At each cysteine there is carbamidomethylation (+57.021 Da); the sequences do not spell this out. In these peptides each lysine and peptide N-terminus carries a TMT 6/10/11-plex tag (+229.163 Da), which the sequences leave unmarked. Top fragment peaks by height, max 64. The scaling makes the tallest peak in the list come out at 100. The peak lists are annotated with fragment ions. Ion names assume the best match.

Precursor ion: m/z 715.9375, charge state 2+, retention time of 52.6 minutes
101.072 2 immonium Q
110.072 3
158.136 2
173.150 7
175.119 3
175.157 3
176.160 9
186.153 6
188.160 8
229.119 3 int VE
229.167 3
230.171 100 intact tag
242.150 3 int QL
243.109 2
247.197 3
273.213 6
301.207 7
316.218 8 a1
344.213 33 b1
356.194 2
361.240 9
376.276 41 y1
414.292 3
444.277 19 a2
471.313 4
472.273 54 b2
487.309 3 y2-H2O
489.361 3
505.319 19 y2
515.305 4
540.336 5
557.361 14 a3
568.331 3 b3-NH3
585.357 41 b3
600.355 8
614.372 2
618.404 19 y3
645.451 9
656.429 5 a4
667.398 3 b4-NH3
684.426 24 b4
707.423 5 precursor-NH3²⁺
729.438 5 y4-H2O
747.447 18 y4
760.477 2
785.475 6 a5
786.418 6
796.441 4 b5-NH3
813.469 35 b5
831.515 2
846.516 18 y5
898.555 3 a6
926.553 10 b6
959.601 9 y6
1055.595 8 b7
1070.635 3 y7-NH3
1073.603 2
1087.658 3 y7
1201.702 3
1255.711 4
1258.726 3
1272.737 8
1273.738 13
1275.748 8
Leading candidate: NQLVEIEK
Reliability: 99%
Could also be: none in contention
Chemical formula: C58[13C]8H113N13[15N]2O19
Precursor mass error: +4.1 ppm
Matched intensity: 76%
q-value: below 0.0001
Source protein: Haptoglobin (Hp, Q61646)

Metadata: Sample origin: Mus musculus. Recorded for this sample: material: skeletal muscle. Peptides were produced with trypsin as the protease. Spectra from Q Exactive HF.